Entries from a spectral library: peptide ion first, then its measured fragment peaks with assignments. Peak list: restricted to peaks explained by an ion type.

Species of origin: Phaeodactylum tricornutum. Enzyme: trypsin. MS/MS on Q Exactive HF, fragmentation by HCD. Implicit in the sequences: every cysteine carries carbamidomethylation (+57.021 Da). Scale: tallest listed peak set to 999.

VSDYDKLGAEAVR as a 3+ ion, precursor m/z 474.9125
102.055 192 imm. E
112.087 123 imm. R-NH3
136.075 927 imm. Y
158.092 226 y1-NH3
159.112 269 a2
169.097 185 b2-H2O
175.119 999 y1
187.107 305 b2
345.223 139 y3
602.324 708 y6
715.412 481 y7
843.499 117 y8
958.526 137 y9
Match confidence: almost certain, 99%

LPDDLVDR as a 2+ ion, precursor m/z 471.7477
112.087 106 imm. R-NH3
158.092 175 y1-NH3
175.119 999 y1
183.149 103 a2
273.119 128 y2-NH3
290.146 103 y2
328.114 176 PDD internal
389.214 161 y3
415.206 361 y7(2+)
441.198 97 b4
502.297 348 y4
617.326 568 y5
732.351 844 y6
829.402 331 y7
Match confidence: almost certain, 99%

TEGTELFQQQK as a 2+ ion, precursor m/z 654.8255
101.071 190 imm. Q
102.055 189 imm. E
120.081 517 imm. F
129.102 688 y1-H2O
130.086 352 y1-NH3
147.113 728 y1
203.102 999 a2
213.087 137 b2-H2O
231.097 404 b2
257.160 122 y2-H2O
258.144 150 y2-NH3
270.108 177 b3-H2O
275.171 134 y2
288.119 166 b3
371.154 61 b4-H2O
385.222 66 y3-H2O
386.204 198 y3-NH3
514.261 182 y4-NH3
531.283 136 y4
678.357 274 y5
791.440 172 y6
1078.549 68 y9
Match confidence: almost certain, 99%